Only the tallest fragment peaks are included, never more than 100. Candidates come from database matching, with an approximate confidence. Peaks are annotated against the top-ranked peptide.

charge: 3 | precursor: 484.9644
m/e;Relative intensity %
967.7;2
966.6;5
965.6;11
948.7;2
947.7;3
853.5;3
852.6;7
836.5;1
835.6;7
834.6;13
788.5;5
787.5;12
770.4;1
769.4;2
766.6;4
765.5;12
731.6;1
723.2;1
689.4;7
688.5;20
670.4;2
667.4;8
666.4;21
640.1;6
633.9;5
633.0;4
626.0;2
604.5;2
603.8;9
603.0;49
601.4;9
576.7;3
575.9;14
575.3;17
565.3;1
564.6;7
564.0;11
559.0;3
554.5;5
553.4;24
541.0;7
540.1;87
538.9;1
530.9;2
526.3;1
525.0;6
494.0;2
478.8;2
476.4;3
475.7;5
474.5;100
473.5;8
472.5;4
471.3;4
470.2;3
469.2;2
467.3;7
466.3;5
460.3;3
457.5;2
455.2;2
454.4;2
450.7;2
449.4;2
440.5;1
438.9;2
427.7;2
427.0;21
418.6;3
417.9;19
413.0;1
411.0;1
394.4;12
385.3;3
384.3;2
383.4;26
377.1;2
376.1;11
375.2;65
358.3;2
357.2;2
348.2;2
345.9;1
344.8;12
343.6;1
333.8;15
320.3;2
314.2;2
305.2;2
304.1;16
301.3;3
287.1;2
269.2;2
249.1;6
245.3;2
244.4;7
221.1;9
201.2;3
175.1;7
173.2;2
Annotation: {"y1": 175.1, "y2": 304.1, "b6(2+)": 333.8, "y6(2+)": 344.8, "y3-H2O": 357.2, "y3": 375.2, "y3 M+1": 376.1, "b7(2+)": 383.4, "y7(2+)": 394.4, "b8-H2O(2+)": 417.9, "b8(2+)": 427.0, "y4-NH3": 471.3, "b9-H2O(2+)": 474.5, "b10(2+)": 540.1, "b5": 553.4, "b5 M+1": 554.5, "b11(2+)": 575.3, "y5": 601.4, "b6": 666.4, "b6 M+1": 667.4, "y6": 688.5, "y6 M+1": 689.4, "b7": 765.5, "b7 M+1": 766.6, "y7": 787.5, "y7 M+1": 788.5, "b8": 852.6, "b8 M+1": 853.5, "b9-H2O": 947.7, "b9-H2O M+1": 948.7, "b9": 965.6, "b9 M+1": 966.6}
Match: PLTQLLVSLLAER [firm]
Modifications: none
Formula: C66H117N17O19
Monoisotopic mass: 1451.8712 Da
Backbone bonds with an ion: 8 of 12
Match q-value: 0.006
Protein: Uncharacterized protein (CHLRE_17g712300v5, A0A2K3CPR2)
Protein's organism: Chlamydomonas reinhardtii

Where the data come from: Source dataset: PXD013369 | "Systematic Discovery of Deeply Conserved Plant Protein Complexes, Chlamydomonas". Sample organism: Chlamydomonas reinhardtii. Co-fractionation mass spectrometry (CF-MS) of Chlamydomonas reinhardtii native protein extracts, used to find conserved plant protein complexes. Whole-organism extract of strain UTEX 90 was separated by size exclusion and by ion exchange chromatography. An attempted nuclear extract of the cell-wall-less strain UTEX 2337 was separated by size exclusion. Each fraction was analysed by LC-MS/MS. Experimental condition: run type: fraction series; strain: UTEX 2337 (cell wall-less); material: whole cells; extract: nuclear extract (CelLytic PN kit); method: size exclusion fractionation (BioSep-SEC-s4000), Orbitrap Fusion; fraction: 27. The digest was prepared with trypsin. Expect fragment mass errors of up to 0.5 m/z.